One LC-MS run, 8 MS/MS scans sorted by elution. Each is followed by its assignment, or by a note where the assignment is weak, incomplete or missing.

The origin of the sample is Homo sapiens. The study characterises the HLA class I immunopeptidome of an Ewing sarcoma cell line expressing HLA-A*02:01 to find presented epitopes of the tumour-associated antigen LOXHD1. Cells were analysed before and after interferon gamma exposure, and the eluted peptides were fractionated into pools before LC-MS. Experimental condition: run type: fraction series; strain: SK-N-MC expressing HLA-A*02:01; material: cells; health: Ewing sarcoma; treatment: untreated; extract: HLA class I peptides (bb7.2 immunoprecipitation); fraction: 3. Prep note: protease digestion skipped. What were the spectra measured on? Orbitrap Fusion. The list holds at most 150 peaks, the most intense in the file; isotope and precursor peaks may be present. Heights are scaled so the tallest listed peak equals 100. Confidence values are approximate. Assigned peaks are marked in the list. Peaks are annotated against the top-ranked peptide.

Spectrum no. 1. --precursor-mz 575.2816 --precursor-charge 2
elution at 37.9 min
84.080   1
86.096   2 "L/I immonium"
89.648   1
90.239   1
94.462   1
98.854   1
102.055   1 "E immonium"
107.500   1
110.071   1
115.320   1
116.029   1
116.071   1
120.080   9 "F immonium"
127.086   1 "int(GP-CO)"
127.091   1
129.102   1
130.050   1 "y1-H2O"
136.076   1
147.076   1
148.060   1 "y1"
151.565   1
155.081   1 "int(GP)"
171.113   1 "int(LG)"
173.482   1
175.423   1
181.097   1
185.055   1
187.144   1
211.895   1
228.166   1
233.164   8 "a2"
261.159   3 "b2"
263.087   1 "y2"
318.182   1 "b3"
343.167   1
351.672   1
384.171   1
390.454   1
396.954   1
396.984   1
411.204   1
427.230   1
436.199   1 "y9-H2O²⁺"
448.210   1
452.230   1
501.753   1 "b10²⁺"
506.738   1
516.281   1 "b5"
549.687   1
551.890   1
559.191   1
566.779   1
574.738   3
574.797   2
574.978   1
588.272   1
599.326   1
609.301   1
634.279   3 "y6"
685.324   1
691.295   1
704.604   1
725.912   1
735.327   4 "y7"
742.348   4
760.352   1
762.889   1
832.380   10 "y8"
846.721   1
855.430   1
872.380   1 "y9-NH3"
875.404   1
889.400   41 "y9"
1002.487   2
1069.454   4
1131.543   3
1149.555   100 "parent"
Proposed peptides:
* FLGPTGRGTDE (0.99)
Elemental formula: C49H76N14O18
Calculated monoisotopic mass: 1148.5462 Da
Share of listed intensity explained: 82%
Protein: 2-amino-3-ketobutyrate coenzyme A ligase, mitochondrial (GCAT, O75600)
Protein's organism: Homo sapiens

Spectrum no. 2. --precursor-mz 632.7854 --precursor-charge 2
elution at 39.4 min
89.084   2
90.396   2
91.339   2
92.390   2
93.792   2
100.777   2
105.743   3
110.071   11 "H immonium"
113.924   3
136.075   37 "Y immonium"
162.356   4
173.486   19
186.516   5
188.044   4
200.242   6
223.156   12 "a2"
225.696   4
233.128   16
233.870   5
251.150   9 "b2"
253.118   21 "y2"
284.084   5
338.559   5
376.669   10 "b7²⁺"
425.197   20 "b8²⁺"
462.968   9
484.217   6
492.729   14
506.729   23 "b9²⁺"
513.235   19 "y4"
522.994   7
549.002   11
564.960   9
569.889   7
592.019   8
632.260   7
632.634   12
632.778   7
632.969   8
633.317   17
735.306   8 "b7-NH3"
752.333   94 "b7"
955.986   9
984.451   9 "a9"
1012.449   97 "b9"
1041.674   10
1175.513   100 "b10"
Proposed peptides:
* HLDSQGNPYYA (0.90)
Elemental formula: C56H77N15O19
Calculated monoisotopic mass: 1263.5520 Da
Share of listed intensity explained: 67%
Protein: Endothelial transcription factor GATA-2 (GATA2, P23769)
Protein's organism: Homo sapiens

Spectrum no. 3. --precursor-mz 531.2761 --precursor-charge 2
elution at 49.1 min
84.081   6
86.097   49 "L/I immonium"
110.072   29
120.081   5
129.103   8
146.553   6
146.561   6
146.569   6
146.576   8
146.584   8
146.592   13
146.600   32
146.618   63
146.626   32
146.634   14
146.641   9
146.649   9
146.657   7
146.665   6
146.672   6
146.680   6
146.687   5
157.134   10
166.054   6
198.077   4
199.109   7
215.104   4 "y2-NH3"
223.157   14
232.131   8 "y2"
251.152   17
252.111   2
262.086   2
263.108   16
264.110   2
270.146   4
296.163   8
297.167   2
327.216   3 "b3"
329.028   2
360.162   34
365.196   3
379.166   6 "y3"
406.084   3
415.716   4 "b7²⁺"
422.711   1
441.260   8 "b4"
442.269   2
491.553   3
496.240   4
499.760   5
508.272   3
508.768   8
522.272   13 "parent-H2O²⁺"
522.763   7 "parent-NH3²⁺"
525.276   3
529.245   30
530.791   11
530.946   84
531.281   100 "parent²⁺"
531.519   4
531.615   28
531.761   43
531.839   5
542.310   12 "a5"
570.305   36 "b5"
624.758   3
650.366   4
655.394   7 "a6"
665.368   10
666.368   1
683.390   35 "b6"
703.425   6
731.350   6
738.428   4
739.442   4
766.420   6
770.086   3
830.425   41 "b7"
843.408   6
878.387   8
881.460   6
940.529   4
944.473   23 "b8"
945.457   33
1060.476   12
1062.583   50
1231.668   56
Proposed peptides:
* RGLNELM[+15.9949]NV (0.95)
Elemental formula: C43H76N14O15S
Calculated monoisotopic mass: 1060.5335 Da
Share of listed intensity explained: 29%
Protein: DNA-directed RNA polymerases I and III subunit RPAC2 (POLR1D, P0DPB6)
Protein's organism: Homo sapiens

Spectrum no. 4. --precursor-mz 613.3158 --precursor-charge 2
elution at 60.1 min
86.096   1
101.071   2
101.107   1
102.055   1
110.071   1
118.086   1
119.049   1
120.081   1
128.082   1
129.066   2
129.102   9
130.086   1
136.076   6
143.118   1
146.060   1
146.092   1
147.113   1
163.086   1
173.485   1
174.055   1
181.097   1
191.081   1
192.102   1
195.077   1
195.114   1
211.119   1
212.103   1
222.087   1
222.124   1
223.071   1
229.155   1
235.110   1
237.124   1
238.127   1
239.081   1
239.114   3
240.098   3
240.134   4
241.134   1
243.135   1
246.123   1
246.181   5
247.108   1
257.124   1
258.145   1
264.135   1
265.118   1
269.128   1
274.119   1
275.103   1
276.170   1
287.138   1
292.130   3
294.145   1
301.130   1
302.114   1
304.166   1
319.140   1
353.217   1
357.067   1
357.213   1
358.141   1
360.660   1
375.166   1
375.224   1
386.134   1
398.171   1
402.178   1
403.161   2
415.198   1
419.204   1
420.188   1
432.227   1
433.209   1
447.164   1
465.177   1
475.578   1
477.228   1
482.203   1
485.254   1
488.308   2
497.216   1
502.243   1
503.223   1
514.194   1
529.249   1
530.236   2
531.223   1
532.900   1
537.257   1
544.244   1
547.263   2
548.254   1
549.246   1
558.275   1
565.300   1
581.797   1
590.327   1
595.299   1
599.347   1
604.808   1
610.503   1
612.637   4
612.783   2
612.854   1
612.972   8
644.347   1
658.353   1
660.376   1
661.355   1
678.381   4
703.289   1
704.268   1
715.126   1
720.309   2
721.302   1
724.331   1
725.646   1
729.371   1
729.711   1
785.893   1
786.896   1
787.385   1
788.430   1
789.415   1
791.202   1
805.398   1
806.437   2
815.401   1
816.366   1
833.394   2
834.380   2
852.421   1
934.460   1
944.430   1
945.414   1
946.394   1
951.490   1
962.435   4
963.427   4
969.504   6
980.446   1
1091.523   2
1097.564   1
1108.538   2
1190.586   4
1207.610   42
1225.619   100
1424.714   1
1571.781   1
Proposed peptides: unknown

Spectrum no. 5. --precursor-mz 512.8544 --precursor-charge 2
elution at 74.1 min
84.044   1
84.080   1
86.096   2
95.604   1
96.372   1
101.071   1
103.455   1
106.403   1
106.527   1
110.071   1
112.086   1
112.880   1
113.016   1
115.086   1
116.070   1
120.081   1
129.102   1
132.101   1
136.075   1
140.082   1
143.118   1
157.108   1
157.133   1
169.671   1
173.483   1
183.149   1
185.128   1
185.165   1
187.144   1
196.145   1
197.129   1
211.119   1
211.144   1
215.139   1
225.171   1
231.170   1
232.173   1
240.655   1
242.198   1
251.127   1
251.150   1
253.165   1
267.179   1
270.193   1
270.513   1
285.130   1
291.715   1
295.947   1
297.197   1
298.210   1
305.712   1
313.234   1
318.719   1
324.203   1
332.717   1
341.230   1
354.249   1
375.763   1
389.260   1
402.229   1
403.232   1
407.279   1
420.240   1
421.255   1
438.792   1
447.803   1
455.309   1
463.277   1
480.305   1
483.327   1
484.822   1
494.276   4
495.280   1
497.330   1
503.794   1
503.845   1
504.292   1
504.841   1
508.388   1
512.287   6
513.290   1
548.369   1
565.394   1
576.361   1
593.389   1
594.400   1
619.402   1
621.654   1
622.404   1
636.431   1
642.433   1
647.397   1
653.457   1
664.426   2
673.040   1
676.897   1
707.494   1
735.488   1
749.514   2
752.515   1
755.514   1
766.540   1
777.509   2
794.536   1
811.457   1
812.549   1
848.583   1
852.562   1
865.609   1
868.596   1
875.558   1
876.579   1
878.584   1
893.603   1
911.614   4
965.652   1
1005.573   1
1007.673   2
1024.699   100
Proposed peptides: unidentified

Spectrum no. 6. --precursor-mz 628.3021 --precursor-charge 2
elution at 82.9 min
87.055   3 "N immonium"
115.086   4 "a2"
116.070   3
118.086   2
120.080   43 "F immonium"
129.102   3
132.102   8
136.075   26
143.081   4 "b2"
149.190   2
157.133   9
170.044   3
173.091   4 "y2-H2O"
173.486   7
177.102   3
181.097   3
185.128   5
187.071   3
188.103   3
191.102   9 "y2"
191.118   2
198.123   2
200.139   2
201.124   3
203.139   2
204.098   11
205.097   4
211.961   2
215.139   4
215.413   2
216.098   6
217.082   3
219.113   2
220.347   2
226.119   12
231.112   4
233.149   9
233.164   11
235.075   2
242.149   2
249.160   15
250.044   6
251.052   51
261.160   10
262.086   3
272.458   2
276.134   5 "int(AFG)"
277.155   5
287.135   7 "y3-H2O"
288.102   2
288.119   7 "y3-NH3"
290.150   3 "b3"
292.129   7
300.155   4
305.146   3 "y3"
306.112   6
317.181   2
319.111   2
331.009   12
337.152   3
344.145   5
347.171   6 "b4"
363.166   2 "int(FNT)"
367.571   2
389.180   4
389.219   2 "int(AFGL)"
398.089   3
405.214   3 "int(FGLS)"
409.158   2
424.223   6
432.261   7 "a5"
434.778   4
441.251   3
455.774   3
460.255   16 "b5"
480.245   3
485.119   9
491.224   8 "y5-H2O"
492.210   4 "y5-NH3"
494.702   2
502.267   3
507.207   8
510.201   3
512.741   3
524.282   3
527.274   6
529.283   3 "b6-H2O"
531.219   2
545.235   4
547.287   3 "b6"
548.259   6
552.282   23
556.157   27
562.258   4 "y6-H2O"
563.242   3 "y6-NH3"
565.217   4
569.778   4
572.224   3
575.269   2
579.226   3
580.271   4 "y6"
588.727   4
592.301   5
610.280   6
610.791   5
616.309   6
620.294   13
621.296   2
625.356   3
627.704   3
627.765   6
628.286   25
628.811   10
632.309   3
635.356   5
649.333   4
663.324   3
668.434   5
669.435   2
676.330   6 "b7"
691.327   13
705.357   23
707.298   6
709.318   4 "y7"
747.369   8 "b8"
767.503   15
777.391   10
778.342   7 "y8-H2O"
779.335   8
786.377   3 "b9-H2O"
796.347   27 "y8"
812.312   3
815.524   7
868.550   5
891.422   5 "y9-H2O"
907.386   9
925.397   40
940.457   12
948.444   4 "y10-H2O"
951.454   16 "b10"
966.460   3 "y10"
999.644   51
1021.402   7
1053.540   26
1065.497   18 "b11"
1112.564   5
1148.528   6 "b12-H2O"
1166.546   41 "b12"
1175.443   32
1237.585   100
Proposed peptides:
* AAFGLSEAGFNTA (0.99)
Elemental formula: C56H82N14O19
Calculated monoisotopic mass: 1254.5881 Da
Share of listed intensity explained: 25%
Protein: Succinate dehydrogenase [ubiquinone] flavoprotein subunit, mitochondrial (SDHA, P31040)
Protein's organism: Homo sapiens
Looks chimeric with: FLYQPQYLNA, 2+, precursor 628.82. Ions: y2 204.098, b2 261.160, y3 317.181, b3 424.223, y4 480.245, b4 552.282, b5 649.333, y6 705.357, b6 777.391, b7 940.457, b8 1053.540

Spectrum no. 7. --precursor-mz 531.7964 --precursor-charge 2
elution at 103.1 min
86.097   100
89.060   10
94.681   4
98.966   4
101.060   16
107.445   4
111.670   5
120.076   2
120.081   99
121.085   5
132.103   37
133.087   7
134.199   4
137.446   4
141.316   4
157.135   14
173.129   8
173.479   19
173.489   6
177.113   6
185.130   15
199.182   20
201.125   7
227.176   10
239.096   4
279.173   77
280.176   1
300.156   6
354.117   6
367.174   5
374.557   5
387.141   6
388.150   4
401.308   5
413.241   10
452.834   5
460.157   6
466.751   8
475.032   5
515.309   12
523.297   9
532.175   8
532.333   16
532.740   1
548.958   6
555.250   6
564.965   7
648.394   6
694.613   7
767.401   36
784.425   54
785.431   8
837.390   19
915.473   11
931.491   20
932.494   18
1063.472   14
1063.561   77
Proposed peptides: unknown

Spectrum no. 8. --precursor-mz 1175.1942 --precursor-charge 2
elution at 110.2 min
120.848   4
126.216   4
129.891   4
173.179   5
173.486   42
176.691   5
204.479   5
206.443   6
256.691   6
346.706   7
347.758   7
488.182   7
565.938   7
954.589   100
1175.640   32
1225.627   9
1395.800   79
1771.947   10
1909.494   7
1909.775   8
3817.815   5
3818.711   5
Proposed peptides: not identified